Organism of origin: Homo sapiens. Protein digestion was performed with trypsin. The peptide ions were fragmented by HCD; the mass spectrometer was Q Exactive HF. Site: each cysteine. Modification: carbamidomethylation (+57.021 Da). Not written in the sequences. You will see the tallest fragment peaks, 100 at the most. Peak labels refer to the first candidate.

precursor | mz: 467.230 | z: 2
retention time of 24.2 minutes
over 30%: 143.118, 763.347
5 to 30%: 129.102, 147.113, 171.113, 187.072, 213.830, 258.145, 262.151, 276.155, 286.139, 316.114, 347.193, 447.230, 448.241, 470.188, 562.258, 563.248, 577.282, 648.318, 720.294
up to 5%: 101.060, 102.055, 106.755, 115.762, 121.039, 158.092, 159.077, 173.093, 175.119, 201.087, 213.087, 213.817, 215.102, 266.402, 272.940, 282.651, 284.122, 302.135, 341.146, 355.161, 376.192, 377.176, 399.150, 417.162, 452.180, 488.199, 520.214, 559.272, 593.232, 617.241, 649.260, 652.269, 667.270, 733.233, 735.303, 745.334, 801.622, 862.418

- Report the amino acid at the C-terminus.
  It is lysine (K).

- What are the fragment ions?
  143.12 [a2], 763.35 [y7], 171.11 [b2], 648.32 [y6], 448.24 [y4], 347.19 [y3], 129.10 [y1-H2O], 276.16 [y2], 577.28 [y5], 286.14 [b3], 187.07 [int(DA)], 147.11 [y1], 258.15 [a3], 316.11 [int(DAE)], 417.16 [int(DAET)], 159.08 [int(DA-CO)], 745.33 [y7-H2O], 302.14 [int(AET)], 201.09 [int(AE)], 284.12 [int(AET-H2O)], 102.06 [Imm-E], 862.42 [y8], 173.09 [int(TA)], 559.27 [y5-H2O], 215.10 [int(VD)]

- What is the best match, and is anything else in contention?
  AVDAETAEK
Match probability: 0.99

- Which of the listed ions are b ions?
  b2 and b3.